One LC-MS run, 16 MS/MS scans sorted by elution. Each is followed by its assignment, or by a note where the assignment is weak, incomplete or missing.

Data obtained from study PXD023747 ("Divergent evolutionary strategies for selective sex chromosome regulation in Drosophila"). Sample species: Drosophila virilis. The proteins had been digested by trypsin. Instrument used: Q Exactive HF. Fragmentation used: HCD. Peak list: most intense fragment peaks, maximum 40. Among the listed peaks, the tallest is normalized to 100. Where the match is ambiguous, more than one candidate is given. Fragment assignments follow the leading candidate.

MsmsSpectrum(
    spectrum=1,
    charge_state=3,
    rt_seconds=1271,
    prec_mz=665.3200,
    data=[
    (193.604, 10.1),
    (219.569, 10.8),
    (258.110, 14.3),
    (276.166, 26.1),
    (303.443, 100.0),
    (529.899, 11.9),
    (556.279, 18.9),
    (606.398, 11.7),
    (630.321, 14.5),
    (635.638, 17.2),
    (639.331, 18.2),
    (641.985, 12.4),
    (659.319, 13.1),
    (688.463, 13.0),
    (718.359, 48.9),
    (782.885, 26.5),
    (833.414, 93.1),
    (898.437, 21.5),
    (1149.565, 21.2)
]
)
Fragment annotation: 258.110 -> GAE internal, 276.166 -> y(2), 630.321 -> y(11)-H2O 2+, 639.331 -> y(11) 2+, 659.319 -> prec-H2O 3+, 718.359 -> y(13) 2+, 782.885 -> y(14) 2+, 833.414 -> y(15) 2+, 1149.565 -> y(10)
Potential peptides: {"AGAETESAKGQQSEKSETR": 0.90}
PTMs: none
Backbone bonds with an ion: 6 of 18
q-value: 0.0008

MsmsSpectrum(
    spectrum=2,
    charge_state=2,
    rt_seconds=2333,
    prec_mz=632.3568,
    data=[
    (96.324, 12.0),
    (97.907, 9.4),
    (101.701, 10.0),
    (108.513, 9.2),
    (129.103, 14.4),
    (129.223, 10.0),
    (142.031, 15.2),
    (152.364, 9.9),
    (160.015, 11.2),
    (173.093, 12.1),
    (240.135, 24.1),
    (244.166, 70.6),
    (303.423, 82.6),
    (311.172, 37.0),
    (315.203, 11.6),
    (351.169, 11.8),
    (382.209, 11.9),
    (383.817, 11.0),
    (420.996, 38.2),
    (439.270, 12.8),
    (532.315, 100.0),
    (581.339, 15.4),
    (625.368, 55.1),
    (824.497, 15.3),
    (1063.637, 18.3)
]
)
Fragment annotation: 129.103 -> y(1)-H2O, 173.093 -> a(2), 240.135 -> APA internal, 244.166 -> y(2), 311.172 -> b(7)-H2O 2+, 315.203 -> y(3), 351.169 -> b(4)-H2O, 382.209 -> PAAAA internal, 439.270 -> PAAAK internal, 532.315 -> y(12) 2+, 625.368 -> y(7), 824.497 -> y(9), 1063.637 -> y(12)
Potential peptides: {"EAPAAAKPAAAAPK": 0.90}
PTMs: none
Backbone bonds with an ion: 5 of 13
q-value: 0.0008
From protein: Large ribosomal subunit protein uL23 N-terminal domain-containing protein (Dvir\GJ12535, B4LBU6)
Residues: 34-47

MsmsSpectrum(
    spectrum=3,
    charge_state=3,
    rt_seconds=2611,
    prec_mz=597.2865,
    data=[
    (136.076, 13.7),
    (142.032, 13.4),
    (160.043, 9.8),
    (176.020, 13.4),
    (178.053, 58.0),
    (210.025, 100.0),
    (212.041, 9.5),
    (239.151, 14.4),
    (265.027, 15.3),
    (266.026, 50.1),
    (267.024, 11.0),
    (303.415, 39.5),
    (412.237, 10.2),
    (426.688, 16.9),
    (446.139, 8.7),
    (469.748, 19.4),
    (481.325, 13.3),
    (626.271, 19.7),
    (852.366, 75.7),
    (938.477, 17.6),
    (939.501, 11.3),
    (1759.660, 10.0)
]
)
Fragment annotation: 136.076 -> Y immonium, 239.151 -> b(2)-NH3, 412.237 -> b(8) 2+, 426.688 -> y(6) 2+, 469.748 -> b(9) 2+, 481.325 -> b(4), 626.271 -> y(4), 852.366 -> y(6)
Potential peptides: {"VRPKPGMGDPEQC[Carbamidomethyl]YR": 0.90}
PTMs: carbamidomethylation on C13
Backbone bonds with an ion: 4 of 14
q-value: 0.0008
From protein: RNA-binding protein lark (Dvir\GJ26000, A0A0Q9WRU6)
Residues: 158-172

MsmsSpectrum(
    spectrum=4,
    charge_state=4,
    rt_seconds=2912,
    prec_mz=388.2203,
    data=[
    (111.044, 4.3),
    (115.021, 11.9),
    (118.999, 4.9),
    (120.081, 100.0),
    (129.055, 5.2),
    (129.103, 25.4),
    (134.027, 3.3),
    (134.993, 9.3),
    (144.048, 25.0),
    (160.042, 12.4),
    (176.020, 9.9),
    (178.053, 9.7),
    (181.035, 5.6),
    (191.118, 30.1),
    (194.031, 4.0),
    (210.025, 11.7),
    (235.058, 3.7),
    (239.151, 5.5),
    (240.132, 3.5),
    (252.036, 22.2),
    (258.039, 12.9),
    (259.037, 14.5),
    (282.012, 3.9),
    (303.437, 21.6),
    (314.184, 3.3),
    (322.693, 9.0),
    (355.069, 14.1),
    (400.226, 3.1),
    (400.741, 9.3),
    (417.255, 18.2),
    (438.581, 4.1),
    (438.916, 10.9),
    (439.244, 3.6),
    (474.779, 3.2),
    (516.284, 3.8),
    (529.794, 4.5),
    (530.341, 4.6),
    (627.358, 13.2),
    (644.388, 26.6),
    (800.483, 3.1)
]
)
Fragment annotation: 120.081 -> F immonium, 129.103 -> y(1)-H2O, 191.118 -> a(2), 314.184 -> y(5)-NH3 2+, 322.693 -> y(5) 2+, 400.226 -> y(3)-NH3, 400.741 -> y(7) 2+, 417.255 -> y(3), 529.794 -> y(9)-NH3 2+, 530.341 -> y(4), 627.358 -> y(5)-NH3, 644.388 -> y(5), 800.483 -> y(7)
Potential peptides: {"AFQKQFGVNLNRK": 0.90}
PTMs: none
Backbone bonds with an ion: 4 of 12
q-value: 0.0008
From protein: Small ribosomal subunit protein uS17 (Dvir\GJ21555, A0A0Q9WB93)
Residues: 8-20

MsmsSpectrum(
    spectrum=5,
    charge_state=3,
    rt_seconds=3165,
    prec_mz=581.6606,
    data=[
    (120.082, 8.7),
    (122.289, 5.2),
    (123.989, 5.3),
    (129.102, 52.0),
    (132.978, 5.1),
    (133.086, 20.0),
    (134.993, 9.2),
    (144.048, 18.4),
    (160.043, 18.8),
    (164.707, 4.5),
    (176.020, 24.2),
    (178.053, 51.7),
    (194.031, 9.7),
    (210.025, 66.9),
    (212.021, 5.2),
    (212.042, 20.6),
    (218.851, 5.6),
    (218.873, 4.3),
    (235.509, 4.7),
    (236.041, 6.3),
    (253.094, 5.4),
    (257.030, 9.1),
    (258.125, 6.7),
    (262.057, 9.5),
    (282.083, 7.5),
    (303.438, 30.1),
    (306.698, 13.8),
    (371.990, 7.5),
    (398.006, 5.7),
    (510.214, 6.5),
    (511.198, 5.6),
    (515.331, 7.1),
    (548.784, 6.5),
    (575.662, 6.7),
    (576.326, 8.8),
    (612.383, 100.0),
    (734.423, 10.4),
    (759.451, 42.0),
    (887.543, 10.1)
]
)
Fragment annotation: 120.082 -> F immonium, 258.125 -> b(2)-H2O, 306.698 -> y(5) 2+, 510.214 -> b(4)-H2O, 511.198 -> b(4)-NH3, 515.331 -> y(4), 575.662 -> prec-H2O 3+, 612.383 -> y(5), 734.423 -> y(12) 2+, 759.451 -> y(6), 887.543 -> y(7)
Potential peptides: {"QFHDSKIKFPLVQR": 0.90}
PTMs: none
Backbone bonds with an ion: 5 of 13
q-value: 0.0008
From protein: 60S ribosomal protein L18a (Dvir\GJ20900, B4LQ31)
Residues: 144-157

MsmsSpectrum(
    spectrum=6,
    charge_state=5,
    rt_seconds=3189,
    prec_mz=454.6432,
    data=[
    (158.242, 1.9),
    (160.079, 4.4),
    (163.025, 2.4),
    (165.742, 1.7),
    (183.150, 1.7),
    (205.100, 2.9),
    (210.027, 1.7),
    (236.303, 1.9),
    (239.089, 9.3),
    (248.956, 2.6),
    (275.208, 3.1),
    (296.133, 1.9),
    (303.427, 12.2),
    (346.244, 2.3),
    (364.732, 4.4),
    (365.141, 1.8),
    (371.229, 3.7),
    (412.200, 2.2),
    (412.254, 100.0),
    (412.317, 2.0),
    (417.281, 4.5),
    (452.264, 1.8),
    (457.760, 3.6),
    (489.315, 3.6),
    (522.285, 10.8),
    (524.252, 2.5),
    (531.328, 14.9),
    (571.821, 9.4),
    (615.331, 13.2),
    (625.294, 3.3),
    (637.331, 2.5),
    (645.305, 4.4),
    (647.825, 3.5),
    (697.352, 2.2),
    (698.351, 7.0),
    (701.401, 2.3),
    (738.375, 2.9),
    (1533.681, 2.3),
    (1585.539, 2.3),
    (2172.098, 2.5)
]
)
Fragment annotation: 205.100 -> a(2), 275.208 -> y(2), 346.244 -> y(3), 417.281 -> y(4), 531.328 -> y(5), 697.352 -> b(13)-H2O 2+
Potential peptides: {"MTTGHVEIEADKVDVLNAAKK": 0.60}

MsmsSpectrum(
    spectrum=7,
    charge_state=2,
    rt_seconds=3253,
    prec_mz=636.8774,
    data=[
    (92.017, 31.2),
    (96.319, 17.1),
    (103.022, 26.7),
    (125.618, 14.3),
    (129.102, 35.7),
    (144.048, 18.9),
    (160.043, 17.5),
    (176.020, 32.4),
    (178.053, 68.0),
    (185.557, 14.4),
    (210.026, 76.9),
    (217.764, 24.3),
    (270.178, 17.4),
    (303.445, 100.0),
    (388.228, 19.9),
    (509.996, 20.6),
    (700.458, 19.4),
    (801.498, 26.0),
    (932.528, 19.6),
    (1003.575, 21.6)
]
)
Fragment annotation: 129.102 -> a(2), 270.178 -> b(3), 388.228 -> y(4), 700.458 -> y(7), 801.498 -> y(8), 932.528 -> y(9), 1003.575 -> y(10)
Potential peptides: {"VGIAMTAIKGVGR": 0.90}
PTMs: none
Backbone bonds with an ion: 5 of 12
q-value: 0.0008
From protein: Small ribosomal subunit protein uS13 (Dvir\RpS18, B4LPN6)
Residues: 26-38

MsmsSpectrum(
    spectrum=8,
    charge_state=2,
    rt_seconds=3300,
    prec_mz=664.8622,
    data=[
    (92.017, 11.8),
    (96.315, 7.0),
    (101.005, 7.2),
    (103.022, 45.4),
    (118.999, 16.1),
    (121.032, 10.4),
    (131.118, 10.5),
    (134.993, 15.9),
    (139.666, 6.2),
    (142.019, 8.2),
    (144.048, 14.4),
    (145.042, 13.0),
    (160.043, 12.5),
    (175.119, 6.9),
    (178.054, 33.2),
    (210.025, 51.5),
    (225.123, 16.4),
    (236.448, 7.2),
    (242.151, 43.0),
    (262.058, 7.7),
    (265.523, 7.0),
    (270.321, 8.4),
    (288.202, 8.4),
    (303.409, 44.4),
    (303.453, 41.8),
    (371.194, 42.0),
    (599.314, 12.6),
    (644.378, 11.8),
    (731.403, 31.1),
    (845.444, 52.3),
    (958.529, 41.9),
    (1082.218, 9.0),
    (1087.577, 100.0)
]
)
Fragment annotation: 175.119 -> y(1), 225.123 -> b(2)-NH3, 242.151 -> b(2), 288.202 -> y(2), 371.194 -> b(3), 599.314 -> y(11)-H2O 2+, 644.378 -> y(6), 731.403 -> y(7), 845.444 -> y(8), 958.529 -> y(9), 1087.577 -> y(10)
Potential peptides: {"IQELNSGIGELR": 0.99}
PTMs: none
Backbone bonds with an ion: 7 of 11
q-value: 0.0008

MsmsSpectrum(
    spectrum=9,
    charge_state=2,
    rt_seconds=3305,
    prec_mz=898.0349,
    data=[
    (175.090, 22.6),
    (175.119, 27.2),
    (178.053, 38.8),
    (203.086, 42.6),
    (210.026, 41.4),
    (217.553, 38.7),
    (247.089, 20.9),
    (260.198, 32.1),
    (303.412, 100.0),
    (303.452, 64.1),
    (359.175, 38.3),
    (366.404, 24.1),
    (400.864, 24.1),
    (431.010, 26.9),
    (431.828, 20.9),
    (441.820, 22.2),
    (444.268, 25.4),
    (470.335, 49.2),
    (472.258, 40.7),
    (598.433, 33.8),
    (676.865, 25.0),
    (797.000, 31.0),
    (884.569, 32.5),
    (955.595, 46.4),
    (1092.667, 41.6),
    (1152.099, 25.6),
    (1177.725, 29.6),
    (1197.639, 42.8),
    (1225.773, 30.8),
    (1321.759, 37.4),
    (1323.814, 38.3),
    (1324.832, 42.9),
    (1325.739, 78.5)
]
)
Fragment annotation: 175.090 -> a(2), 203.086 -> b(2), 260.198 -> y(2), 359.175 -> b(4), 444.268 -> a(5), 470.335 -> y(4), 472.258 -> b(5), 598.433 -> y(5), 797.000 -> y(16) 2+, 1197.639 -> b(13), 1323.814 -> y(13), 1325.739 -> b(14)
Potential peptides: {"AMVGIVAGGGRIDKPILK": 0.90}
PTMs: none
Backbone bonds with an ion: 6 of 17
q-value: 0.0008
From protein: Large ribosomal subunit protein uL2 (Dvir\GJ12374, B4LDV0)
Residues: 164-181

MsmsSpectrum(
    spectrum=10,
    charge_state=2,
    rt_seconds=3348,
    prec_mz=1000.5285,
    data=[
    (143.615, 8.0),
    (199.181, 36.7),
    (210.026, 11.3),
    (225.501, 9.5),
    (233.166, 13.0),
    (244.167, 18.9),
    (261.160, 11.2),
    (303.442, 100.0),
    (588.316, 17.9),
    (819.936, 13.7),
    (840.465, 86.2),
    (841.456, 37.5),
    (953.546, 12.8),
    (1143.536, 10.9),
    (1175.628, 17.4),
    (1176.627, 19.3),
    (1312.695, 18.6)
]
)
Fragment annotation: 233.166 -> a(2), 244.167 -> y(2), 261.160 -> b(2), 819.936 -> y(16) 2+, 840.465 -> y(8), 953.546 -> y(9), 1312.695 -> y(13)
Potential peptides: {"FLTPTQSSNALPVNSAQPK": 0.90}
PTMs: none
Backbone bonds with an ion: 6 of 18
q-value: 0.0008
From protein: Uncharacterized protein (Dvir\GJ21068, B4LN73)
Residues: 513-531

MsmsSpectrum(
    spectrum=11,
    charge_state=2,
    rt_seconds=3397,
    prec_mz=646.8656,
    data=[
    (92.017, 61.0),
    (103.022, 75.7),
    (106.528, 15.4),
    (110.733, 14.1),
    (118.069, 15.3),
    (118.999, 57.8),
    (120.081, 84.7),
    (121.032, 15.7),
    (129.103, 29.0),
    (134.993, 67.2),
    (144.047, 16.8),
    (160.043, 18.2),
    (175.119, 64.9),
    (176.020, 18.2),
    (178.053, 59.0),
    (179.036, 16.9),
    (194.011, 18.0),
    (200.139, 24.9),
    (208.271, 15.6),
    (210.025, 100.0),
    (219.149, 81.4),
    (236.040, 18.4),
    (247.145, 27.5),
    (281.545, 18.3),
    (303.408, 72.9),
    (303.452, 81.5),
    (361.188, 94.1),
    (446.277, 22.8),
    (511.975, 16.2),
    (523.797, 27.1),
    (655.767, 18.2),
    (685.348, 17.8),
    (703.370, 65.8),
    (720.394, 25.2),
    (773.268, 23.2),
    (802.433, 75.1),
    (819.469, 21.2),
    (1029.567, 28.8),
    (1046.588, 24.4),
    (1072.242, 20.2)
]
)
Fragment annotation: 120.081 -> F immonium, 175.119 -> y(1), 219.149 -> a(2), 247.145 -> b(2), 361.188 -> b(3), 523.797 -> y(9) 2+, 703.370 -> y(6)-NH3, 720.394 -> y(6), 802.433 -> y(7)-NH3, 819.469 -> y(7), 1029.567 -> y(9)-NH3, 1046.588 -> y(9)
Potential peptides: {"FVNIVQGFGRR": 0.99}
PTMs: none
Backbone bonds with an ion: 5 of 10
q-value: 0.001
From protein: Ubiquitin-like domain-containing protein (Dvir\GJ22957, B4LWJ4)
Residues: 114-124

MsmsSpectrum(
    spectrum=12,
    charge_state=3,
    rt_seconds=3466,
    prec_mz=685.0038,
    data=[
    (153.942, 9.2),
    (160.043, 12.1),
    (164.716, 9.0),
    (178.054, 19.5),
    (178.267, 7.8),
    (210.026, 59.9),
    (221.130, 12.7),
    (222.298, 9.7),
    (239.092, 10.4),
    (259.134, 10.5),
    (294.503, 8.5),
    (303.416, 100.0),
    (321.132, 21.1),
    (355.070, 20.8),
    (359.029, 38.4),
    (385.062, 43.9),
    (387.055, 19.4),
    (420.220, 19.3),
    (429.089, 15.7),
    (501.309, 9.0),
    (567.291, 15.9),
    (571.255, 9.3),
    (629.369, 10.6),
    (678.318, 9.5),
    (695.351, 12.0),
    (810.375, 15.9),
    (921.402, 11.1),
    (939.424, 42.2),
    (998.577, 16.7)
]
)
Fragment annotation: 420.220 -> y(4), 567.291 -> y(5), 678.318 -> y(6)-NH3, 695.351 -> y(6), 810.375 -> y(7), 921.402 -> y(8)-H2O, 939.424 -> y(8)
Potential peptides: {"[Gln->pyro-Glu]-QKYGKVEQAVEDQFTSGR": 0.90}
PTMs: cyclisation to pyroglutamate on the N-terminus
Backbone bonds with an ion: 5 of 17
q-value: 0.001
From protein: 40S ribosomal protein S8 (Dvir\GJ10625, B4M5R4)
Residues: 155-172

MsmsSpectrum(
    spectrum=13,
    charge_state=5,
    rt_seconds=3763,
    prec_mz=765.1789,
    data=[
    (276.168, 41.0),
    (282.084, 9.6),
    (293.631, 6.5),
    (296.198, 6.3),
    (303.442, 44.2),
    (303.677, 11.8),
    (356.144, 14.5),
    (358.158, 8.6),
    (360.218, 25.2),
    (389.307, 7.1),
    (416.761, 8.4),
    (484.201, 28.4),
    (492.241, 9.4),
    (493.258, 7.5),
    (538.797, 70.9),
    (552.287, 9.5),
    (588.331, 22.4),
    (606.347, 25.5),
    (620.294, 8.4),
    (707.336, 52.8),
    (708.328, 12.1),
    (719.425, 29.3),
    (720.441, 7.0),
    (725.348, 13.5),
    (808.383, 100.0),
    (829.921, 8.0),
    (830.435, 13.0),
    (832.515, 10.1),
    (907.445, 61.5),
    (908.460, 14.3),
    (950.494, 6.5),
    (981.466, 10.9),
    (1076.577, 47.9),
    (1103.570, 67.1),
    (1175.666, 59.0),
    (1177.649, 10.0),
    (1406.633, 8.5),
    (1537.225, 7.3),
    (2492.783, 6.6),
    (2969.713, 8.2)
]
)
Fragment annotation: 276.168 -> y(2), 296.198 -> PVV internal, 303.677 -> b(5) 2+, 356.144 -> PEE internal, 358.158 -> LED internal, 360.218 -> b(6) 2+, 416.761 -> b(7) 2+, 484.201 -> PEEQ internal, 492.241 -> y(4), 493.258 -> b(4), 538.797 -> b(9) 2+, 552.287 -> y(10) 2+, 588.331 -> b(10) 2+, 606.347 -> b(5), 620.294 -> y(5), 707.336 -> y(6), 719.425 -> b(6), 725.348 -> PEEQLQ internal, 808.383 -> y(7), 829.921 -> b(14) 2+, 832.515 -> b(7), 907.445 -> y(8), 950.494 -> b(16) 2+, 1076.577 -> b(9), 1103.570 -> y(10), 1175.666 -> b(10)
Potential peptides: {"RHAQLLLEDVPEEQLQQQMESSEPVVTSQTDTR": 0.90}
PTMs: none
Backbone bonds with an ion: 15 of 32
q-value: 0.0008

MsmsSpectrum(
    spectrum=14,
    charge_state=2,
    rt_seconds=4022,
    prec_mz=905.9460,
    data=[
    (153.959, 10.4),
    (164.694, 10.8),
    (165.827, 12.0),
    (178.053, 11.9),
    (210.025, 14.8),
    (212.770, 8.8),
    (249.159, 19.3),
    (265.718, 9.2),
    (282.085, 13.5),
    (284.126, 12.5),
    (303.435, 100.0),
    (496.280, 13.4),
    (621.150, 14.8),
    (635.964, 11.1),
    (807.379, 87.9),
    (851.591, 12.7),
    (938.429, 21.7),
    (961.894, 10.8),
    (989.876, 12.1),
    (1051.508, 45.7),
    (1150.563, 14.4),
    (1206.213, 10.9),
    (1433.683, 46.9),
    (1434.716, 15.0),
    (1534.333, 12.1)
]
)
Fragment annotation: 249.159 -> a(2), 807.379 -> y(7), 938.429 -> y(8), 1051.508 -> y(9), 1150.563 -> y(10), 1433.683 -> y(13)
Potential peptides: {"IYTPGEVLMPEAGFMR": 0.90}
PTMs: none
Backbone bonds with an ion: 5 of 15
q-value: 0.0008
From protein: Exosome complex component RRP4 (Dvir\GJ20003, B4LLW4)
Residues: 29-44

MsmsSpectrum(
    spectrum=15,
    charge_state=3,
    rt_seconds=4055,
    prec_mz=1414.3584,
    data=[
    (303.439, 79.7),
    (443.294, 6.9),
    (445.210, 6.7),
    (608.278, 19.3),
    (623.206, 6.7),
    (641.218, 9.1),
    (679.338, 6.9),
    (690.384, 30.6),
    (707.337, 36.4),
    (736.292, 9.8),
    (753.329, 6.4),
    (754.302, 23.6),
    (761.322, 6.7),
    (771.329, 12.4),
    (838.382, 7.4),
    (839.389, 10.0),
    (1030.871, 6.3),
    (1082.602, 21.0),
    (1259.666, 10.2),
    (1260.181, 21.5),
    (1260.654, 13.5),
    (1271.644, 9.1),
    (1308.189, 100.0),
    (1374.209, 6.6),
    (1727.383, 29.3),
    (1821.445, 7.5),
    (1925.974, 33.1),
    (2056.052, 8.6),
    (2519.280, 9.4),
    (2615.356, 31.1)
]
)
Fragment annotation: 443.294 -> y(4), 445.210 -> PEFA internal, 707.337 -> PEFAYV internal, 771.329 -> b(8)-H2O, 1082.602 -> y(10), 1259.666 -> y(24) 2+, 1308.189 -> y(25) 2+, 1925.974 -> y(18), 2615.356 -> y(25)
Potential peptides: {"SNDGNTSIPEFAYVMPPPAVVEPTLESQSTPSPTEQPAKK": 0.60}

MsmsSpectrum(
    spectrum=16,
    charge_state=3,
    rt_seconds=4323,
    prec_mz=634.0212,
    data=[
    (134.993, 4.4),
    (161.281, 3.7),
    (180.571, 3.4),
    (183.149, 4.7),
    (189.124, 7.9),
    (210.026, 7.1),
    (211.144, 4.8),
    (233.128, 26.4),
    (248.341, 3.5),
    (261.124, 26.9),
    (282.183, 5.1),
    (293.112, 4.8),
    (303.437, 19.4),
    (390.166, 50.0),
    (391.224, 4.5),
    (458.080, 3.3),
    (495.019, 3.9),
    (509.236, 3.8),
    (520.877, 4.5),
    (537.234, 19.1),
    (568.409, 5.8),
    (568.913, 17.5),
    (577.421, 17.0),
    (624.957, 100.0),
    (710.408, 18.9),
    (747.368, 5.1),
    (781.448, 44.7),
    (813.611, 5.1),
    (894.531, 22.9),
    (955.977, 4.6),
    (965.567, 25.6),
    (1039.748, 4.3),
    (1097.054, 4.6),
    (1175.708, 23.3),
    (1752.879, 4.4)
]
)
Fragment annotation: 189.124 -> y(2), 282.183 -> PIA internal, 390.166 -> PYE internal, 391.224 -> b(7) 2+, 537.234 -> PYEF internal, 710.408 -> b(6), 747.368 -> PIPYEF internal, 781.448 -> b(7), 894.531 -> b(8), 965.567 -> b(9), 1175.708 -> b(11)
Potential peptides: {"KLEEPIALAPIPYEFVA": 0.90}
PTMs: none
Backbone bonds with an ion: 6 of 16
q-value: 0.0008
From protein: Large ribosomal subunit protein eL21 (Dvir\GJ15013, B4LQQ0)
Residues: 143-159